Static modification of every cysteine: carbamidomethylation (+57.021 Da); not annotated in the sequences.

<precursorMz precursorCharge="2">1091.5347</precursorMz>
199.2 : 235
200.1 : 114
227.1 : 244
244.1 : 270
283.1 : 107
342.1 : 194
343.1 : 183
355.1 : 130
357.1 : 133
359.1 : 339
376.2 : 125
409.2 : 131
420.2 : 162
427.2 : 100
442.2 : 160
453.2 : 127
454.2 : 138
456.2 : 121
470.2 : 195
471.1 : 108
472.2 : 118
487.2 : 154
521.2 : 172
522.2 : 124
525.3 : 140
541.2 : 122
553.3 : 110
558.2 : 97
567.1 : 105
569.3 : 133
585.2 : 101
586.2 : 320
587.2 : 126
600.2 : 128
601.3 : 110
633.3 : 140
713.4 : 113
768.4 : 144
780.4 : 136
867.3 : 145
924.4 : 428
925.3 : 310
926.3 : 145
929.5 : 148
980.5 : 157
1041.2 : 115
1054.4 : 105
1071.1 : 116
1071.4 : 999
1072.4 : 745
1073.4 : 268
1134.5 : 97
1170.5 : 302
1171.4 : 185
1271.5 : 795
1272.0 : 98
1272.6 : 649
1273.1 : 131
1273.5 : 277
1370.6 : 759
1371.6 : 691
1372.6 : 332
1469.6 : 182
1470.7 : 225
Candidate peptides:
1. LIDQDQVVTVFGCWTSASR | 99%
Calculated monoisotopic mass: 2181.0525 Da
Matched intensity: 56%
Cleavages seen: 13 of 18
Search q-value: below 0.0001
From protein: Extracellular ligand-binding receptor (Tery_0130, Q11A49)
Position in protein: 102-120
Organism: Trichodesmium erythraeum
Precursor neutral mass: 2181.055 Da
Peaks accounted for: y4 at 420.2, y5 at 521.2, y7 at 867.3, y8 at 924.4, y9 at 1071.4, y10 at 1170.5, y10^2 at 586.2, y11 at 1271.5, y12 at 1370.6, y13 at 1469.6, b2 at 227.1, b3 at 342.1, b4 at 470.2, b5 at 585.2, b6 at 713.4, y2-H2O at 244.1, y9-NH3 at 1054.4, b4-NH3 at 453.2, b5-H2O at 567.1, a2 at 199.2, a4 at 442.2, y8 isotope at 925.3, y9 isotope at 1072.4, y10 isotope at 1171.4, y12 isotope at 1371.6

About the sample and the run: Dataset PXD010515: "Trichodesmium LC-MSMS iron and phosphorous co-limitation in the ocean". Origin (species): Trichodesmium erythraeum IMS101. Conditions of this sample: strain: IMS101. Protein digestion was performed with trypsin. Acquisition was done on Orbitrap Fusion. MS2 resolution: low (0.5 m/z tolerance).